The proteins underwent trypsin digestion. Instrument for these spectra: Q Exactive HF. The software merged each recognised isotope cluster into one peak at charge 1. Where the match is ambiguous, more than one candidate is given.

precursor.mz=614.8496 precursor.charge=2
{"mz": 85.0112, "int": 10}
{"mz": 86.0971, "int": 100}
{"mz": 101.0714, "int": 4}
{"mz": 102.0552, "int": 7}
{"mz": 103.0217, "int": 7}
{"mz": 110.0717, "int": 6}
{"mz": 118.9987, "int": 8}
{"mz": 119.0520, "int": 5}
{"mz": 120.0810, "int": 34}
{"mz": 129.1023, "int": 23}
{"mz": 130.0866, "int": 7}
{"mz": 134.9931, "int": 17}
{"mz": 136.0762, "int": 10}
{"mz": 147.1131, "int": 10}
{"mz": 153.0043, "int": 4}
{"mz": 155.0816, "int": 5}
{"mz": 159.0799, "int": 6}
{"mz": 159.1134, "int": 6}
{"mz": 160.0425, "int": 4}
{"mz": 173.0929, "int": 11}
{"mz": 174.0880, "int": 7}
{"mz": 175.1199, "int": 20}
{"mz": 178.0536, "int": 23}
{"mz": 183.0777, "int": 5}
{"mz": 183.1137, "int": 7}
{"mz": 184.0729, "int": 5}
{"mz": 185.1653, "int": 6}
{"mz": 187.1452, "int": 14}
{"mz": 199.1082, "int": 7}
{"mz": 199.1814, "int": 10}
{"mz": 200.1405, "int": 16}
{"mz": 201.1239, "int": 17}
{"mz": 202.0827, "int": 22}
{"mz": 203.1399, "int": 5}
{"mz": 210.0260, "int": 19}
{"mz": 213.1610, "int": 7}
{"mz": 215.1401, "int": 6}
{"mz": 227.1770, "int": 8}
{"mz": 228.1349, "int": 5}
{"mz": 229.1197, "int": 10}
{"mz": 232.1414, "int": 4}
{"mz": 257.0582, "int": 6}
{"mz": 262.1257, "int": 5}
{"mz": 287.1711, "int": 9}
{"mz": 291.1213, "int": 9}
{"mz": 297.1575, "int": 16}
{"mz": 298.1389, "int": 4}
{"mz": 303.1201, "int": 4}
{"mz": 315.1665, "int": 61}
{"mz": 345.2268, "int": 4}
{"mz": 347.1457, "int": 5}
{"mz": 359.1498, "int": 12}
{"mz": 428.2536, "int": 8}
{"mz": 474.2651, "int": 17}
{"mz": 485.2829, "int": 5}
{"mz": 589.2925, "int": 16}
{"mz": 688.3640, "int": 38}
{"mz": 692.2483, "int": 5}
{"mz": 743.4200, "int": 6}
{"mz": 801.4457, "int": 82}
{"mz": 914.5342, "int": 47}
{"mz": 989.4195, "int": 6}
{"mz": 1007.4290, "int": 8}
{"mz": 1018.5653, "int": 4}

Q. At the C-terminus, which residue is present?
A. R, arginine.

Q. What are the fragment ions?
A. 175.12 = y1+ | 232.14 = y2+ | 345.23 = y3+ | 474.27 = y4+ | 589.29 = y5+ | 688.36 = y6+ | 801.45 = y7+ | 914.53 = y8+ | 202.08 = b2+ | 315.17 = b3+ | 428.25 = b4+ | 184.07 = b2-H2O+ | 297.16 = b3-H2O+ | 298.14 = b3-NH3+ | 174.09 = a2+ | 287.17 = a3+ | 183.11 = int. SL-H2O | 185.17 = int. IV-CO | 199.18 = int. LI-CO | 201.12 = int. SL | 213.16 = int. IV | 227.18 = int. LI | 86.10 = immonium L/I | 102.06 = immonium E

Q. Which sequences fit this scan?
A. NSLIIVDELGR 0.99